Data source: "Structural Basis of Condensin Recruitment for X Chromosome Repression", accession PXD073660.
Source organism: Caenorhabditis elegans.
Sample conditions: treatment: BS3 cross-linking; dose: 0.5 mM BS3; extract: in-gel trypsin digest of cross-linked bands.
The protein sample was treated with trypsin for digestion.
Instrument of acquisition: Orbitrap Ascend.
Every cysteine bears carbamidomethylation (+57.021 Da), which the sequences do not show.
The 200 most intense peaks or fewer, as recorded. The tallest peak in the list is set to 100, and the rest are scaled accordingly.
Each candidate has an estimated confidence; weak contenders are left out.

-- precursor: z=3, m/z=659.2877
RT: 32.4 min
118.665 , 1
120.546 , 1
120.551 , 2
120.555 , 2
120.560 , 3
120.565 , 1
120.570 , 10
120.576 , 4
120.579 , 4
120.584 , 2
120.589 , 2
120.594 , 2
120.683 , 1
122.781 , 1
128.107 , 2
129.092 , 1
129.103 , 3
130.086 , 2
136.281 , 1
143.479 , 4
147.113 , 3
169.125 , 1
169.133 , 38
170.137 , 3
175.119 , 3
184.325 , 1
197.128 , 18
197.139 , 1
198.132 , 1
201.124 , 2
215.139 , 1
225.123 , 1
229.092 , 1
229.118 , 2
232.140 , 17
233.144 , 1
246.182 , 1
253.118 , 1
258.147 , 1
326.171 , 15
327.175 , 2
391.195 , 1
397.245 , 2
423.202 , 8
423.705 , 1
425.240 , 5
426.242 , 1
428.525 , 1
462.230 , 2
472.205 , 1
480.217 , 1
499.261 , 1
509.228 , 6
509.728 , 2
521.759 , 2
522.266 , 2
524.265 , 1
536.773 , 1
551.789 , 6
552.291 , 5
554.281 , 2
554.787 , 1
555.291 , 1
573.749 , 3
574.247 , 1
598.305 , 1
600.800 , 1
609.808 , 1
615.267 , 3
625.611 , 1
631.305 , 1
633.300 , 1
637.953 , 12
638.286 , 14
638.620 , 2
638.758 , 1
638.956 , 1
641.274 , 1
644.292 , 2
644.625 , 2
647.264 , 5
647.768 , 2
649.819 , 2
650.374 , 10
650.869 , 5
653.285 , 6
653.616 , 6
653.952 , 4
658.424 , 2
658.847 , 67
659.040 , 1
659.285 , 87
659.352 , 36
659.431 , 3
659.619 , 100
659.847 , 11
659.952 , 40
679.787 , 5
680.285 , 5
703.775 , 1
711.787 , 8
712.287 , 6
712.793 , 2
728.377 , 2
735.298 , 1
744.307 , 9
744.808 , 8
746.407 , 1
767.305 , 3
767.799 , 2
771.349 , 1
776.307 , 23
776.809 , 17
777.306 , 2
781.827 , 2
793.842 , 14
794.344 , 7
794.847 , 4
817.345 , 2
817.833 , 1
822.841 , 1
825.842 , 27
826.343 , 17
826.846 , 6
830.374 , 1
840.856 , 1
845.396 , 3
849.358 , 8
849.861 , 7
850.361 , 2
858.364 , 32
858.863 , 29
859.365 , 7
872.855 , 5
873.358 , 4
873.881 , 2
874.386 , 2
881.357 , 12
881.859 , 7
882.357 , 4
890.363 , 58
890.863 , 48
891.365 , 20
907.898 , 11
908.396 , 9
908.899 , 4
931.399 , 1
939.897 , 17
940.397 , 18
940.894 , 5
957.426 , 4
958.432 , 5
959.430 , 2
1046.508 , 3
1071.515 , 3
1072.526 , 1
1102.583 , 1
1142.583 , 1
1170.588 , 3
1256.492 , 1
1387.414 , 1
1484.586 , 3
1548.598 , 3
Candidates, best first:
1) PVEVEEM[Oxidation]EGDNNRNDGR	high, 99%
Modified residues: oxidation on M7 | Formula: C76H122N26O34S | Calculated monoisotopic mass: 1974.8337 Da | Error: +3.8 ppm | Matched intensity: 74% | Bond coverage: 11 of 16 | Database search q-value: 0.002 | Source protein: Condensin complex subunit dpy-26 (dpy-26, G5EGE9) | Location: 668-684 | Taxon: Caenorhabditis elegans | Observed mass: 1974.841 Da | Cleavage: one end was not made by the enzyme | Order not shown by the fragments: G9-D10, N11-D15
Interpreted peaks:
659.619  precursor 3+ M+1
659.285  precursor 3+
890.363  y15 2+
890.863  y15 2+ M+1
659.952  precursor 3+ M+2
169.133  a2
858.364  y15-CH4SO 2+
858.863  y15-CH4SO 2+ M+1
825.842  y14 2+
776.307  y13 2+
891.365  y15 2+ M+2
940.397  y16 2+ M+1
197.128  b2
939.897  y16 2+
232.140  y2
826.343  y14 2+ M+1
776.809  y13 2+ M+1
326.171  b3
793.842  y14-CH4SO 2+
638.286  precursor-CH4SO 3+ M+1
881.357  y15-H2O 2+
637.953  precursor-CH4SO 3+
907.898  y16-CH4SO 2+
908.396  y16-CH4SO 2+ M+1
744.307  y13-CH4SO 2+
423.202  y7 2+
711.787  y12 2+
744.808  y13-CH4SO 2+ M+1
881.859  y15-H2O 2+ M+1
859.365  y15-CH4SO 2+ M+2
794.344  y14-CH4SO 2+ M+1
826.846  y14 2+ M+2
653.285  precursor-H2O 3+
653.616  precursor-H2O 3+ M+1
712.287  y12 2+ M+1
509.228  y9 2+
872.855  b15 2+
940.894  y16 2+ M+2
680.285  y12-CH4SO 2+ M+1
425.240  b4
679.787  y12-CH4SO 2+
647.264  y11 2+
882.357  y15-H2O 2+ M+2
794.847  y14-CH4SO 2+ M+2
873.358  b15 2+ M+1
908.899  y16-CH4SO 2+ M+2
653.952  precursor-H2O 3+ M+2
767.305  y13-H2O 2+
175.119  y1
615.267  y11-CH4SO 2+
845.396  y7
573.749  y10 2+
170.137  a2 M+1
327.175  b3 M+1
638.620  precursor-CH4SO 3+ M+2
554.281  b5
509.728  y9 2+ M+1
397.245  a4
647.768  y11 2+ M+1
777.306  y13 2+ M+2
712.793  y12 2+ M+2
201.124  internal VE-CO
229.118  internal VE
574.247  y10 2+ M+1
426.242  b4 M+1
233.144  y2 M+1
423.705  y7 2+ M+1
229.092  internal NN
472.205  y8-NH3 2+
638.956  precursor-CH4SO 3+ M+3
638.758  y11-NH3 2+
198.132  b2 M+1